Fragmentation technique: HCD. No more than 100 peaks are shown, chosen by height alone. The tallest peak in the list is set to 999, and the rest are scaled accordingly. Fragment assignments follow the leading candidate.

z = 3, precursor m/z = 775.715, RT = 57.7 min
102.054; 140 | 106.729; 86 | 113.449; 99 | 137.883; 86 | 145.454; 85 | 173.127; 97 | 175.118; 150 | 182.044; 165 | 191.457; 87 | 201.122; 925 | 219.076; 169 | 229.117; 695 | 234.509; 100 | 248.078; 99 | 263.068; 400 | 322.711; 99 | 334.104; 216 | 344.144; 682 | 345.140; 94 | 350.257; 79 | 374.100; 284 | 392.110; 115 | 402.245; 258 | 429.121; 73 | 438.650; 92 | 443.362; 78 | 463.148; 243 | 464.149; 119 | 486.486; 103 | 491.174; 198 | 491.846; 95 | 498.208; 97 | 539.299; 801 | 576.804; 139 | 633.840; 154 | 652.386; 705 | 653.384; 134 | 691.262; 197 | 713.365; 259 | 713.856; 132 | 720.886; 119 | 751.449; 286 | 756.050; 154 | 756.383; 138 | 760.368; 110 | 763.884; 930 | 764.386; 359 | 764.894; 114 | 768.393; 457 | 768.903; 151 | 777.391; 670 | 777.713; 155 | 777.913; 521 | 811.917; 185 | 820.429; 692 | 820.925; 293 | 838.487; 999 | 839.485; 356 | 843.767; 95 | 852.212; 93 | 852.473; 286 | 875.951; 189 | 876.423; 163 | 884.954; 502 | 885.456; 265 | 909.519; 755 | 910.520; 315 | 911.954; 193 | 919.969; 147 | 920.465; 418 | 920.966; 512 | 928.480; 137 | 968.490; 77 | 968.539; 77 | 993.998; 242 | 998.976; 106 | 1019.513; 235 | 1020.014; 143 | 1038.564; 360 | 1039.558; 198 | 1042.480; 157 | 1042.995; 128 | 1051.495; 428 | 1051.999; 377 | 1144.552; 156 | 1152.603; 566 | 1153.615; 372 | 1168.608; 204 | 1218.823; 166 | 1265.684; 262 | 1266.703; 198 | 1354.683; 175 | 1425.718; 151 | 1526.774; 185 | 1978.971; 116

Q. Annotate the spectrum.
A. y1 = 175.118, y3 = 402.245, y4 = 539.299, y5 = 652.386, y6 = 751.449, y7 = 838.487, y8 = 909.519, y9 = 1038.564, y10 = 1152.603, y10(2+) = 576.804, y11 = 1265.684, immonium E = 102.054, y5 isotope = 653.384, y7 isotope = 839.485, y8 isotope = 910.520, y9 isotope = 1039.558, y10 isotope = 1153.615

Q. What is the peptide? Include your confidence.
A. LEDMAMMTHLNEASVLHNLR
Posterior probability: 0.90
Other possibilities: none

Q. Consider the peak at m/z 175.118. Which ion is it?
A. The signal at m/z 175.118 corresponds to y1, namely the last residue (R), charge 1+.

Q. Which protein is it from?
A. Myosin-7B (MYH7B, A7E2Y1), residues 128 to 147.

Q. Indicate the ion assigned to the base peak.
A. m/z 838.487 represents y7, namely the last 7 residues (SVLHNLR), charge 1+.